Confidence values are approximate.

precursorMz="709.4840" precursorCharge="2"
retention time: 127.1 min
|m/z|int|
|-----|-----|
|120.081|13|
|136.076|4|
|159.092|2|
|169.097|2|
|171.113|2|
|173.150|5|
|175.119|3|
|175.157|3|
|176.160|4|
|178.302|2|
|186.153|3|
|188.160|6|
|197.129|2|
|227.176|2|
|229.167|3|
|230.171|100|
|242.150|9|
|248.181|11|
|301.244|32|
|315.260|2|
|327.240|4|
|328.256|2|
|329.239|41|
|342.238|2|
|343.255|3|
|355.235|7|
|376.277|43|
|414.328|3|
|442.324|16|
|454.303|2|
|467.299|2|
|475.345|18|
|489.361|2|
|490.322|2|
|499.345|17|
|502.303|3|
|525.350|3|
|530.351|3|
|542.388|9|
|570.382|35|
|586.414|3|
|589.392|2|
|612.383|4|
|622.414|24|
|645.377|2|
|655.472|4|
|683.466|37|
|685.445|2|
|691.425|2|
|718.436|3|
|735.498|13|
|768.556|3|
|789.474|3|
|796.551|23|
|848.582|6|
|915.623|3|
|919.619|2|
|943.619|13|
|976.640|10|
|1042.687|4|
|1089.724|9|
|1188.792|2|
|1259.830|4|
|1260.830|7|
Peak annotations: y1 at 376.277; y2 at 475.345; y3 at 622.414; y4 at 735.498; y5 at 848.582; y6 at 919.619; y7 at 976.640; y8 at 1089.724; b1 at 329.239; b2 at 442.324; b3 at 499.345; b4 at 570.382; b5 at 683.466; b6 at 796.551; b7 at 943.619; b8 at 1042.687; a1 at 301.244; a2 at 414.328; a4 at 542.388; a5 at 655.472; a6 at 768.556; a7 at 915.623; internal-LG at 171.113; internal-LL at 227.176; internal-LGA at 242.150; internal-LGAL at 355.235; F immonium at 120.081; cleaved tag at 230.171
Suggested sequence: (tmt)-VLGALLFVK(tmt)
How sure: confident, 99%
Modified residues: a TMT 6/10/11-plex tag on the N-terminus and a TMT 6/10/11-plex tag on K9
Molecular formula: C64[13C]8H122N12[15N]2O14
Precursor mass error: +4.3 ppm
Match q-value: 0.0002

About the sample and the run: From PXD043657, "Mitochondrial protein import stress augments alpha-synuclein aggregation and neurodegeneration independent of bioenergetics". The origin of the sample is Mus musculus. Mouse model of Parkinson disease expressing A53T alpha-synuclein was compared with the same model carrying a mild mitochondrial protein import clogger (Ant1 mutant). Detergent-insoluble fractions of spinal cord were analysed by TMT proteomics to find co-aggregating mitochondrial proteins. Experimental condition: material: spinal cord, Triton X-100 insoluble fraction; extract: 0.5% Triton X-100 insoluble fraction. The digest was prepared with trypsin. Data were collected on Orbitrap Fusion Lumos.